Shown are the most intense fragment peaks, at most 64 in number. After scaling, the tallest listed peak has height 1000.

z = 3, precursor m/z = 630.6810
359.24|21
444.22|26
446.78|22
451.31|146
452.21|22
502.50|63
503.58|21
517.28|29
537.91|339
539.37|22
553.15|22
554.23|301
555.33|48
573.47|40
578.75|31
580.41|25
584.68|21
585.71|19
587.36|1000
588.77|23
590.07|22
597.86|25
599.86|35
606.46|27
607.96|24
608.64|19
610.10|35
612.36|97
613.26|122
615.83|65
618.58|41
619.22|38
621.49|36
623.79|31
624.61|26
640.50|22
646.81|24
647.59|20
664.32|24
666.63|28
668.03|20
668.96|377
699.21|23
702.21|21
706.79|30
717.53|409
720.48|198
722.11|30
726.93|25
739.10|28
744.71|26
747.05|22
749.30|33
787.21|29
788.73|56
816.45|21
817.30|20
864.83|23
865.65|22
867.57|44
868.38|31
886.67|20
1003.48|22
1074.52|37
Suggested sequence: [+304.2071]-LVNADGEAVYCK[+304.2071]
Estimated probability: 0.99
Backbone bonds with an ion: 6 of 11 | Protein match: Catalase (Cat, P24270) | Residues: 222-233 | Organism: Mus musculus | Order not shown by the fragments: L1-V2, N3-E7
Ions assigned:
451.31 y(1)
554.23 y(2)
717.53 y(3)
816.45 y(4)
517.28 b(2)
1003.48 b(7)
1074.52 b(8)
537.91 b(8)++
587.36 b(9)++
668.96 b(10)++
720.48 b(11)++
613.26 b(3)-H2O
452.21 y(1) iso1
555.33 y(2) iso1

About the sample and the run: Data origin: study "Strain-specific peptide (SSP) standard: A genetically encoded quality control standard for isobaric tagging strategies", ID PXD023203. The analysed material came from Mus musculus. Sample details: material: liver; mixed channels: liver from 8 mouse strains (129S1/SvImJ, A/J, C57BL/6J, CAST/EiJ, NOD/ShiLtJ, NZO/HlLtJ, PWK/PhJ, WSB/EiJ). Protease: trypsin. Which instrument and fragmentation? Orbitrap Eclipse and CID. Fragments were measured at unit resolution, so match them within 0.5 m/z.